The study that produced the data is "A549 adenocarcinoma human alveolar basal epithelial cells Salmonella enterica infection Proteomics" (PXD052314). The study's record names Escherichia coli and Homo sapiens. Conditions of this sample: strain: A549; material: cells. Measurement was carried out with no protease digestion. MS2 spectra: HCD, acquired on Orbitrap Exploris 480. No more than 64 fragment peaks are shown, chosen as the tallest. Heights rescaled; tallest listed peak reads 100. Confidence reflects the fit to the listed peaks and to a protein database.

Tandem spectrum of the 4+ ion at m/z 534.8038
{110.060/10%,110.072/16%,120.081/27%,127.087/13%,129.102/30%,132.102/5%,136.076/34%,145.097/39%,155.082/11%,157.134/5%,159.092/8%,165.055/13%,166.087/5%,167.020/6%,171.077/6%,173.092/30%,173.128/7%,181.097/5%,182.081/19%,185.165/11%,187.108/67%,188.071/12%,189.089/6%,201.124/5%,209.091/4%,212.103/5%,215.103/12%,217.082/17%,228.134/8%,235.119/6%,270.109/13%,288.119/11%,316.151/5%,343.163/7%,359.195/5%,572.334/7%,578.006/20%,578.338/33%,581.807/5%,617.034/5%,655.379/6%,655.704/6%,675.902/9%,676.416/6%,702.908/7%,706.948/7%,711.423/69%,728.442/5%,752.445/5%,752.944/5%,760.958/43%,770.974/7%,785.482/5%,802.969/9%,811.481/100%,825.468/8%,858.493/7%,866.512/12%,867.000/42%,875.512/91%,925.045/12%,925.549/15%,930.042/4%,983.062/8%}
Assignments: 120.081 -> imm. F, 136.076 -> imm. Y, 145.097 -> a2, 155.082 -> b2-H2O, 173.092 -> b2, 173.128 -> internal TV-CO, 182.081 -> y1, 187.108 -> internal DV-CO, 189.089 -> internal TD-CO, 201.124 -> internal TV, 215.103 -> internal DV, 217.082 -> internal TD, 228.134 -> internal VQ, 270.109 -> b3-H2O, 288.119 -> b3, 316.151 -> internal TDV, 343.163 -> internal DVQ, 617.034 -> y15(3+), 655.379 -> y16(3+), 675.902 -> y10(2+), 702.908 -> y11-NH3(2+), 711.423 -> y11(2+), 752.445 -> y12-NH3(2+), 752.944 -> y12-NH3(2+)+i, 760.958 -> y12(2+), 802.969 -> y13-NH3(2+), 811.481 -> y13(2+), 825.468 -> y6, 866.512 -> y14-H2O(2+), 867.000 -> y14-NH3(2+), 875.512 -> y14(2+), 925.045 -> y15(2+), 925.549 -> y15(2+)+i
ID: ATDVQTVAQRLKFRLNLY
Match probability: 99%
Lower-ranked matches: none
Modified residues: none; Monoisotopic mass: 2135.1851 Da; Precursor mass error: +0.5 ppm; Share of listed intensity explained: 73%; Bonds covered: 9 of 17; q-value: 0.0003; Protein: Proteasome subunit beta type-3 (PSMB3, P49720); Measured neutral mass: 2135.186 Da; Order taken from the database: A1-T2, Q9-K12, F13-L17